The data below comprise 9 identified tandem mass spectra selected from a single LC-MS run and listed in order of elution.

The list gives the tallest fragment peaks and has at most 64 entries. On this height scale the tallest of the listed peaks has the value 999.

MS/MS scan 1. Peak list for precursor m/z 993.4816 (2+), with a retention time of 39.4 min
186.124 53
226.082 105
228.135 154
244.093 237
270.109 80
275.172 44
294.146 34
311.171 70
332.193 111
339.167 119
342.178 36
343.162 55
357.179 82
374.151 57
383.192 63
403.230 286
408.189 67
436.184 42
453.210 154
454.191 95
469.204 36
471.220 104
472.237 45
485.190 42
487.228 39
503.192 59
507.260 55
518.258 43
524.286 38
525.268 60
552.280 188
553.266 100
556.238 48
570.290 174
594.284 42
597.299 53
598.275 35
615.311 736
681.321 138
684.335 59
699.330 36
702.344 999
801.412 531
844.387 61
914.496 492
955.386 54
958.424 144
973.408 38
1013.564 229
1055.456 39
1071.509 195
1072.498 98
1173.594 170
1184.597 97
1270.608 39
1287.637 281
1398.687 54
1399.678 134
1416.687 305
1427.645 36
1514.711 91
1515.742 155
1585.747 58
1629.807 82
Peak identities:
| m/z | ion |
|---|---|
| 226.08 | b(2)-H2O |
| 228.14 | internal NL |
| 244.09 | b(2) |
| 275.17 | y(3) |
| 332.19 | y(4) |
| 339.17 | b(3)-H2O |
| 342.18 | internal NLN |
| 343.16 | internal NVE |
| 357.18 | b(3) |
| 374.15 | internal NC(+57.02)V |
| 403.23 | y(5) |
| 453.21 | b(4)-H2O |
| 454.19 | b(4)-NH3 |
| 469.20 | internal PDAGGA |
| 471.22 | b(4) |
| 503.19 | internal VENC(+57.02) |
| 518.26 | y(6) |
| 552.28 | b(5)-H2O |
| 553.27 | b(5)-NH3 |
| 570.29 | b(5) |
| 597.30 | y(7)-H2O |
| 615.31 | y(7) |
| 681.32 | b(6)-H2O |
| 684.34 | y(8)-H2O |
| 699.33 | b(6) |
| 702.34 | y(8) |
| 801.41 | y(9) |
| 914.50 | y(10) |
| 973.41 | b(8) |
| 1013.56 | y(11) |
| 1055.46 | b(9)-NH3 |
| 1173.59 | y(12) |
| 1270.61 | y(13)-NH3 |
| 1287.64 | y(13) |
| 1416.69 | y(14) |
| 1515.74 | y(15) |
| 1629.81 | y(16) |
Suggested sequence: ENLNVENC(+57.02)VIVSPDAGGAK 99%
Calculated monoisotopic mass: 1984.9524 Da | Measured neutral mass: 1984.949 Da

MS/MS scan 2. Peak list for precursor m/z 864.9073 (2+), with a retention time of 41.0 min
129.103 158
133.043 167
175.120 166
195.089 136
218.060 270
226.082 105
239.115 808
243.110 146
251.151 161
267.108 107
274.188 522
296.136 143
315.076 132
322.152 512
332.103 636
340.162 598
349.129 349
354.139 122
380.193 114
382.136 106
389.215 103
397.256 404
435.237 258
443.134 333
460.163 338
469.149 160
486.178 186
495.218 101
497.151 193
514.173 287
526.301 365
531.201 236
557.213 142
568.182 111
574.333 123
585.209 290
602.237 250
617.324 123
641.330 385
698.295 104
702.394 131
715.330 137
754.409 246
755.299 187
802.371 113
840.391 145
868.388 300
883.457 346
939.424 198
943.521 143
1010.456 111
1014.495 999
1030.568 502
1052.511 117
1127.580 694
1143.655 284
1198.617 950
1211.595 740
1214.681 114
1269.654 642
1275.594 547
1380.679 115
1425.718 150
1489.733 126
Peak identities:
| m/z | ion |
|---|---|
| 129.10 | y(1)-H2O |
| 133.04 | a(1) |
| 218.06 | b(2) |
| 239.12 | internal EH-CO |
| 243.11 | internal NQ |
| 251.15 | internal HL |
| 267.11 | internal EH |
| 315.08 | b(3)-NH3 |
| 332.10 | b(3) |
| 380.19 | internal EHL |
| 382.14 | internal DEH |
| 397.26 | y(3) |
| 443.13 | b(4)-NH3 |
| 460.16 | b(4) |
| 495.22 | internal IDEH |
| 514.17 | b(5)-NH3 |
| 526.30 | y(4) |
| 531.20 | b(5) |
| 585.21 | b(6)-NH3 |
| 602.24 | b(6) |
| 641.33 | y(5) |
| 698.30 | b(7)-NH3 |
| 754.41 | y(6) |
| 883.46 | y(7) |
| 1014.50 | y(8) |
| 1127.58 | y(9) |
| 1198.62 | y(10) |
| 1269.65 | y(11) |
| 1380.68 | y(12)-NH3 |
Suggested sequence: C(+57.02)GNQAAIMEIDEHLK 99%
Calculated monoisotopic mass: 1727.7971 Da | Measured neutral mass: 1727.800 Da

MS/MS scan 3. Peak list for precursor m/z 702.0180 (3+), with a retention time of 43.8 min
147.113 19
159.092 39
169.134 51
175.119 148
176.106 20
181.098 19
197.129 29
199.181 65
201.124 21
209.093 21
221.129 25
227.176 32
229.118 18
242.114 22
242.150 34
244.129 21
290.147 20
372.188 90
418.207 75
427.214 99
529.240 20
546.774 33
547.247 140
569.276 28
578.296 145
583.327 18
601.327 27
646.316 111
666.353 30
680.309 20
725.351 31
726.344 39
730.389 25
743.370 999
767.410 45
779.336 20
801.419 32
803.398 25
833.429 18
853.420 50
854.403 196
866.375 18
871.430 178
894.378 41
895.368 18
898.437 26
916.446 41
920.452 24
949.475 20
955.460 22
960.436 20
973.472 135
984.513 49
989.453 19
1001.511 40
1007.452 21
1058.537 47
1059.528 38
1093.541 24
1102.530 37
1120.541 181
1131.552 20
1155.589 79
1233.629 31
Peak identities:
| m/z | ion |
|---|---|
| 169.13 | internal PV-CO |
| 175.12 | y(1) |
| 197.13 | internal PV |
| 199.18 | a(2) |
| 201.12 | internal LD-CO |
| 227.18 | b(2) |
| 229.12 | internal LD |
| 242.15 | internal IQ |
| 244.13 | internal DK |
| 290.15 | y(2) |
| 372.19 | y(6)++ |
| 418.21 | y(3) |
| 427.21 | y(7)-H2O++ |
| 529.24 | y(4)-H2O |
| 547.25 | y(4) |
| 583.33 | b(5)-H2O |
| 646.32 | y(5) |
| 726.34 | y(6)-NH3 |
| 730.39 | b(6) |
| 743.37 | y(6) |
| 801.42 | b(7) |
| 853.42 | y(7)-H2O |
| 854.40 | y(7)-NH3 |
| 871.43 | y(7) |
| 898.44 | b(8)-H2O |
| 916.45 | b(8) |
| 955.46 | b(9)-H2O |
| 973.47 | b(9) |
| 984.51 | y(8) |
| 1102.53 | b(10)-H2O |
| 1120.54 | b(10) |
| 1233.63 | b(11) |
Suggested sequence: ILDKMEADGFIQPVEQDR 99%
Calculated monoisotopic mass: 2103.0307 Da | Measured neutral mass: 2103.032 Da

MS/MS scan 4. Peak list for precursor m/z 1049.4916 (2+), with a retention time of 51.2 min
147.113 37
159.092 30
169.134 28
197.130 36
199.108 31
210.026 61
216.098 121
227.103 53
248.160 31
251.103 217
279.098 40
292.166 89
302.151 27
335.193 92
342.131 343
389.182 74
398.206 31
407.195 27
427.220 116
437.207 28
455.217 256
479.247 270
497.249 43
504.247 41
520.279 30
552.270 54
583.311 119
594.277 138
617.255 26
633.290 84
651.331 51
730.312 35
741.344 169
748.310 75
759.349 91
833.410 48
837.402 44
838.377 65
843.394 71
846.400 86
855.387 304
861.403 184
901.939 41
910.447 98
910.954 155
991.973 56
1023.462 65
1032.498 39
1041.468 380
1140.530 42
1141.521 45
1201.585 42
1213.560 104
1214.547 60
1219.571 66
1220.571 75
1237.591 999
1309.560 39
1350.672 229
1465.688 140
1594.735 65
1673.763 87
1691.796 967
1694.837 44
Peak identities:
| m/z | ion |
|---|---|
| 147.11 | y(1) |
| 159.09 | imm W |
| 169.13 | internal PV-CO |
| 197.13 | internal PV |
| 199.11 | internal PE-CO |
| 227.10 | internal PE |
| 248.16 | y(2) |
| 251.10 | a(2) |
| 279.10 | b(2) |
| 292.17 | internal YK |
| 335.19 | y(3) |
| 342.13 | internal PED |
| 389.18 | b(3)-H2O |
| 407.20 | b(3) |
| 455.22 | internal PEDL |
| 479.25 | y(5) |
| 497.25 | internal PVWN |
| 504.25 | b(4) |
| 552.27 | internal PEDLP |
| 594.28 | y(6) |
| 633.29 | b(5) |
| 730.31 | b(6)-H2O |
| 741.34 | y(7) |
| 748.31 | b(6) |
| 759.35 | internal PVWNFD |
| 833.41 | a(7) |
| 837.40 | y(15)-H2O++ |
| 843.39 | b(7)-H2O |
| 846.40 | y(15)++ |
| 855.39 | y(8) |
| 861.40 | b(7) |
| 901.94 | y(16)-NH3++ |
| 910.45 | y(16)++ |
| 910.95 | y(16)++ iso1 |
| 991.97 | y(17)++ |
| 1023.46 | y(9)-H2O |
| 1041.47 | y(9) |
| 1140.53 | y(10) |
| 1219.57 | y(11)-H2O |
| 1220.57 | y(11)-NH3 |
| 1237.59 | y(11) |
| 1350.67 | y(12) |
| 1465.69 | y(13) |
| 1594.74 | y(14) |
| 1691.80 | y(15) |
Suggested sequence: DYKPEDLPVWNFDGSSTK 99%
Calculated monoisotopic mass: 2096.9691 Da | Measured neutral mass: 2096.969 Da

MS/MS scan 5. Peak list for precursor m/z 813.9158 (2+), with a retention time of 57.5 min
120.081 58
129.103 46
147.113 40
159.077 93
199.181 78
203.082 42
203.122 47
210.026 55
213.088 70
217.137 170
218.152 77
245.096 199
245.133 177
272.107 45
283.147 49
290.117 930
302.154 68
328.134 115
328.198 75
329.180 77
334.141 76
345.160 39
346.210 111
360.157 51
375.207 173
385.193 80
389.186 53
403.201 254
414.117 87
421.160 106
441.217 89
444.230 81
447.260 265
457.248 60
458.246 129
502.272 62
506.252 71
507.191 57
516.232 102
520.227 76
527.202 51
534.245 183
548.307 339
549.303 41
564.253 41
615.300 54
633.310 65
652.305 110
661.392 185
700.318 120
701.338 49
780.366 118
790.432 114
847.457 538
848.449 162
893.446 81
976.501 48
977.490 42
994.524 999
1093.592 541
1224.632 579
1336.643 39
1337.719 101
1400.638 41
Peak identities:
| m/z | ion |
|---|---|
| 120.08 | imm F |
| 129.10 | y(1)-H2O |
| 147.11 | y(1) |
| 159.08 | b(2) |
| 217.14 | internal MI-CO |
| 218.15 | y(2) |
| 245.13 | internal MI |
| 272.11 | b(3)-H2O |
| 290.12 | b(3) |
| 302.15 | internal GMI |
| 328.20 | y(3)-H2O |
| 329.18 | y(3)-NH3 |
| 334.14 | internal FGE |
| 346.21 | y(3) |
| 375.21 | a(4) |
| 385.19 | b(4)-H2O |
| 403.20 | b(4) |
| 447.26 | y(4) |
| 516.23 | b(5)-H2O |
| 534.25 | b(5) |
| 548.31 | y(5) |
| 615.30 | b(6)-H2O |
| 633.31 | b(6) |
| 661.39 | y(6) |
| 790.43 | y(7) |
| 847.46 | y(8) |
| 976.50 | y(9)-H2O |
| 977.49 | y(9)-NH3 |
| 994.52 | y(9) |
| 1093.59 | y(10) |
| 1224.63 | y(11) |
| 1337.72 | y(12) |
Suggested sequence: TGMIMVFGEITTQAK 99%
Calculated monoisotopic mass: 1625.8157 Da | Measured neutral mass: 1625.817 Da

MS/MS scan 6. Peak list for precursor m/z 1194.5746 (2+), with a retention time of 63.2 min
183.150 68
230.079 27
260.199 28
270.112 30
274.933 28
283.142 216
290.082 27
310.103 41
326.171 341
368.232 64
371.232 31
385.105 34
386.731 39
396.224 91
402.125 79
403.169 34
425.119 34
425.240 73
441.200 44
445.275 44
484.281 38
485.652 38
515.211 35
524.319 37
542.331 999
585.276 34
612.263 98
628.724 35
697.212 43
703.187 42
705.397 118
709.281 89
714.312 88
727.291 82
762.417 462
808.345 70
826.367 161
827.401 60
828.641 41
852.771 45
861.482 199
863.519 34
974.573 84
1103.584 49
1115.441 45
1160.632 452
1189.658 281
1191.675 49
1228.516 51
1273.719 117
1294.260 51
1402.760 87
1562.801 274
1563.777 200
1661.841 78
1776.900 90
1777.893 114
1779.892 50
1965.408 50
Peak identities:
| m/z | ion |
|---|---|
| 230.08 | internal DN |
| 260.20 | y(2) |
| 283.14 | internal PGQ |
| 290.08 | internal C(+57.02)E |
| 326.17 | internal DPL |
| 371.23 | y(3)-NH3 |
| 385.11 | b(4)-NH3 |
| 396.22 | internal PGQI |
| 402.13 | b(4) |
| 425.24 | internal PLDV |
| 441.20 | internal DPLD |
| 445.28 | y(4) |
| 542.33 | y(5) |
| 585.28 | internal PLDVC(+57.02) |
| 612.26 | b(6) |
| 705.40 | y(6) |
| 709.28 | b(7)-H2O |
| 714.31 | internal PLDVC(+57.02)E |
| 727.29 | b(7) |
| 762.42 | y(7) |
| 808.35 | b(8)-H2O |
| 826.37 | b(8) |
| 861.48 | y(8) |
| 974.57 | y(9) |
| 1115.44 | b(10) |
| 1160.63 | y(11) |
| 1228.52 | b(11) |
| 1273.72 | y(12) |
| 1402.76 | y(13) |
| 1562.80 | y(14) |
| 1661.84 | y(15) |
| 1776.90 | y(16) |
| 1777.89 | y(16) iso1 |
Suggested sequence: GDNDPLDVC(+57.02)EIGELVGYPGQIK 99%
Calculated monoisotopic mass: 2387.1315 Da | Measured neutral mass: 2387.135 Da

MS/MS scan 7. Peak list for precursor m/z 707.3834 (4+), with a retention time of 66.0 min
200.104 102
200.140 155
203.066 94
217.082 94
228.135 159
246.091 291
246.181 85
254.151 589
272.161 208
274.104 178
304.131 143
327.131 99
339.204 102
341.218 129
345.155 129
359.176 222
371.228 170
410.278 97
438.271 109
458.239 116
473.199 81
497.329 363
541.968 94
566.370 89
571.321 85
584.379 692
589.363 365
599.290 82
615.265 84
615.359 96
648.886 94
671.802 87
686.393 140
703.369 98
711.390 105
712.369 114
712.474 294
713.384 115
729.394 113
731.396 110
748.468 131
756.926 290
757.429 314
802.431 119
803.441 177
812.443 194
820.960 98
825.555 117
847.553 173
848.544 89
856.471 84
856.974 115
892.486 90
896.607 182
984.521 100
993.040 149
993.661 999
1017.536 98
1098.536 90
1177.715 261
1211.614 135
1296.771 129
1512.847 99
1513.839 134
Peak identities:
| m/z | ion |
|---|---|
| 200.10 | internal AQ |
| 200.14 | internal NL-CO |
| 203.07 | internal SD |
| 217.08 | internal SE |
| 228.14 | internal NL |
| 246.09 | internal MN |
| 246.18 | y(2) |
| 254.15 | b(3)-H2O |
| 272.16 | b(3) |
| 274.10 | internal SDA |
| 304.13 | internal TW(+15.99) |
| 339.20 | internal PQL |
| 341.22 | internal NLL |
| 359.18 | internal MNL |
| 371.23 | b(4) |
| 410.28 | internal PAIK |
| 438.27 | internal PQLV |
| 497.33 | y(9)++ |
| 571.32 | y(15)+++ |
| 584.38 | y(5) |
| 599.29 | b(6)-NH3 |
| 648.89 | y(11)++ |
| 711.39 | b(7)-H2O |
| 712.37 | b(7)-NH3 |
| 712.47 | y(6) |
| 729.39 | b(7) |
| 756.93 | y(13)++ |
| 757.43 | y(13)++ iso1 |
| 812.44 | y(14)-NH3++ |
| 820.96 | y(14)++ |
| 825.56 | y(7) |
| 856.47 | y(15)++ |
| 856.97 | y(15)++ iso1 |
| 896.61 | y(8) |
| 984.52 | y(18)-NH3++ |
| 993.04 | y(18)++ |
| 993.66 | y(9) |
| 1098.54 | b(11)-NH3 |
| 1296.77 | y(11) |
| 1512.85 | y(13) |
| 1513.84 | y(13) iso1 |
Suggested sequence: GTIVMNLLSDAAQSETW(+15.99)PAIKPQLVK 99%
Calculated monoisotopic mass: 2825.4997 Da | Measured neutral mass: 2825.504 Da

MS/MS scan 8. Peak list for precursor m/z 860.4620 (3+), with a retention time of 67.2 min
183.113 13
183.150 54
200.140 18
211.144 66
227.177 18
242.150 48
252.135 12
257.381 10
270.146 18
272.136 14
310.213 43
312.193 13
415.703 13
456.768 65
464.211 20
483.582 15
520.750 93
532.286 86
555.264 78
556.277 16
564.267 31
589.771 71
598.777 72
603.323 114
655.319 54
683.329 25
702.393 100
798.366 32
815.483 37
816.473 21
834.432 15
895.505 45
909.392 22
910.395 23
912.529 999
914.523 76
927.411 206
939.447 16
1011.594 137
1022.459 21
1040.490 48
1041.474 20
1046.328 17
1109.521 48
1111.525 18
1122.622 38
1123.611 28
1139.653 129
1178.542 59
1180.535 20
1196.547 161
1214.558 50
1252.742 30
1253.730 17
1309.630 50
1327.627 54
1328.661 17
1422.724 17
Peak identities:
| m/z | ion |
|---|---|
| 183.15 | internal PI-CO |
| 211.14 | internal PI |
| 227.18 | internal LL |
| 242.15 | internal IQ |
| 272.14 | y(2)-NH3 |
| 310.21 | internal VPL |
| 312.19 | b(3) |
| 456.77 | y(9)++ |
| 532.29 | y(5) |
| 603.32 | y(6) |
| 702.39 | y(7) |
| 798.37 | b(7) |
| 815.48 | y(8) |
| 895.51 | y(9)-NH3 |
| 909.39 | b(8)-H2O |
| 910.40 | b(8)-H2O iso1 |
| 912.53 | y(9) |
| 927.41 | b(8) |
| 1011.59 | y(10) |
| 1040.49 | b(9) |
| 1109.52 | b(10)-H2O |
| 1122.62 | y(11)-NH3 |
| 1139.65 | y(11) |
| 1196.55 | b(11)-H2O |
| 1214.56 | b(11) |
| 1252.74 | y(12) |
| 1309.63 | b(12)-H2O |
| 1422.72 | b(13)-H2O |
Suggested sequence: TPIQDQDELSSLLQVPLVAGSVNR 98%
Calculated monoisotopic mass: 2578.3602 Da | Measured neutral mass: 2578.364 Da

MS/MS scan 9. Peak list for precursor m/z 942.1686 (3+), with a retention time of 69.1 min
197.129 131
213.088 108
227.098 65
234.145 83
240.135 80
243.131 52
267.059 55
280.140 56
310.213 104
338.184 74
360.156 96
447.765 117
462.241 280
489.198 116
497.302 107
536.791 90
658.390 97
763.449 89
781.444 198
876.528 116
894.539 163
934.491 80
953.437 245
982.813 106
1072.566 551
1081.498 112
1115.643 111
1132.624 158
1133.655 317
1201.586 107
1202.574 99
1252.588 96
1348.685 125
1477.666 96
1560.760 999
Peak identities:
| m/z | ion |
|---|---|
| 197.13 | internal PV |
| 213.09 | internal PD |
| 310.21 | internal PVL |
| 360.16 | internal PDF |
| 489.20 | internal PDFE |
| 536.79 | y(10)++ |
| 658.39 | y(6) |
| 763.45 | b(7)-H2O |
| 781.44 | b(7) |
| 876.53 | b(8)-H2O |
| 894.54 | b(8) |
| 1072.57 | y(10) |
| 1133.66 | b(11)-H2O |
| 1201.59 | y(11) |
| 1348.69 | y(12) |
| 1560.76 | y(14) |
Suggested sequence: QLETPVLIVGTIPDFEPSTEGEILAR 90%
Calculated monoisotopic mass: 2823.4906 Da | Measured neutral mass: 2823.484 Da

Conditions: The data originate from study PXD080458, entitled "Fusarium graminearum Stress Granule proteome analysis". This one is from Fusarium graminearum. Experimental condition: extract: stress granule-enriched fraction. The peptides result from digestion with trypsin. MS instrument: Q Exactive.